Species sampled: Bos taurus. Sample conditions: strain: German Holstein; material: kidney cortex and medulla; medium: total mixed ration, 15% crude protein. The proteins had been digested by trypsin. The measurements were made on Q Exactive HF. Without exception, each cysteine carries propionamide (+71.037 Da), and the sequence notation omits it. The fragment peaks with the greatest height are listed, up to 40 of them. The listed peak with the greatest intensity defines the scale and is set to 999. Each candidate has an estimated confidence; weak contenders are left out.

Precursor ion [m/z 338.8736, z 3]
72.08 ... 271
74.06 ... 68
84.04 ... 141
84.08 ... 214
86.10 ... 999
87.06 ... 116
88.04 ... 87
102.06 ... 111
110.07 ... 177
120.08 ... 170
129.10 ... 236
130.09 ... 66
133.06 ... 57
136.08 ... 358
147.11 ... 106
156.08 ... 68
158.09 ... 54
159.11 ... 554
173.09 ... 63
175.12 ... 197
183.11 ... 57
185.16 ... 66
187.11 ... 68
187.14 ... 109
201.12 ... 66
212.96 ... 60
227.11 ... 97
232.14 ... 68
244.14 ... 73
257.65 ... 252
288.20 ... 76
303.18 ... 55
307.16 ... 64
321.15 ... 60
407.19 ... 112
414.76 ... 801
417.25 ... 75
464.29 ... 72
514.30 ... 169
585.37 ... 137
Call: SVSRPLLSR, probability 98%
Mods: none
Elemental formula: C43H79N15O13
Bonds covered: 4 of 8
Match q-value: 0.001
From protein: Epidermal growth factor receptor kinase substrate 8-like protein 2 (EPS8L2, G5E5T1)
Location: 505-513
Neutral mass: 1013.599 Da
Peaks accounted for: V immonium (72.08) | L/I immonium (86.10) | y1-NH3 (158.09) | a2 (159.11) | y1 (175.12) | LS-H2O internal (183.11) | b2 (187.11) | LS internal (201.12) | y2-H2O (244.14) | y7^2 (414.76) | y8^2 (464.29) | y5 (585.37)